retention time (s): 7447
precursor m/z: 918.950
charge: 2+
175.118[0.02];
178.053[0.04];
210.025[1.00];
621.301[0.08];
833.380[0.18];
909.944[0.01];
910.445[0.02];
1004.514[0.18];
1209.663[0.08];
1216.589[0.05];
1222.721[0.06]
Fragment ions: 175.12 y1 | 621.30 y5 | 833.38 y7 | 909.94 prec-H2O(2+) | 910.45 prec-H2O(2+)+i | 1004.51 b9 | 1216.59 b11
Top candidate: AYNLTAVRDPDEMVSR
Estimated probability: 0.60
Runners-up: none found
Neutral mass: 1835.885 Da

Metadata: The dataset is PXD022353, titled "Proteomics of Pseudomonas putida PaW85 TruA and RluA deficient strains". Organism(s): Pseudomonas putida KT2440. Sample conditions: strain: PaW85 (KT2440 isogenic); material: whole cells; genotype: truA deletion; medium: M9 glucose + casamino acids; time: mid-log phase. The proteins were cleaved with trypsin. Run on LTQ Orbitrap XL.